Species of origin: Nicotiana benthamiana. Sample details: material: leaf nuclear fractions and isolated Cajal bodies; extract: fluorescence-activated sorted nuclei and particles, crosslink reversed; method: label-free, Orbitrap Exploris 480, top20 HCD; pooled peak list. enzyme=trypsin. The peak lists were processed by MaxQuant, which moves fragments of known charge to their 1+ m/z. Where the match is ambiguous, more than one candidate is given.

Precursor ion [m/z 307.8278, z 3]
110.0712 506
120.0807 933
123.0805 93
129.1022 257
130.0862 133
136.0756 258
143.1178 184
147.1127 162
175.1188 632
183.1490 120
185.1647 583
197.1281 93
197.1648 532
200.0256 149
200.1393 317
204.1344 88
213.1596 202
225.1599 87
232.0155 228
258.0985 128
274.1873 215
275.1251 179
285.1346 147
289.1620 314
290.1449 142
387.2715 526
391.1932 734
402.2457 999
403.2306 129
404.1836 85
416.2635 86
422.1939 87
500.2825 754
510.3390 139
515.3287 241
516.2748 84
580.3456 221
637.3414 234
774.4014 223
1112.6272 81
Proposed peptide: FHHPLDR - 99%
PTMs: none
Formula: C42H60N14O10
Precursor mass error: -0.1 ppm
Explained intensity: 34%
Cleavages seen: 6 of 6
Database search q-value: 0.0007
Neutral mass: 920.462 Da
Residues the ladder does not order: none
Explained peaks:
110.0712 506 H immonium
120.0807 933 F immonium
123.0805 93 ?
129.1022 257 ?
130.0862 133 ?
136.0756 258 ?
143.1178 184 ?
147.1127 162 ?
175.1188 632 y1
183.1490 120 ?
185.1647 583 ?
197.1281 93 ?
197.1648 532 ?
200.0256 149 ?
200.1393 317 ?
204.1344 88 ?
213.1596 202 ?
225.1599 87 ?
232.0155 228 ?
258.0985 128 ?
274.1873 215 ?
275.1251 179 ?
285.1346 147 b2
289.1620 314 ?
290.1449 142 y2
387.2715 526 ?
391.1932 734 ?
402.2457 999 ?
403.2306 129 y3
404.1836 85 b3-H2O
416.2635 86 ?
422.1939 87 b3
500.2825 754 y4
510.3390 139 ?
515.3287 241 ?
516.2748 84 ?
580.3456 221 ?
637.3414 234 y5
774.4014 223 y6
1112.6272 81 ?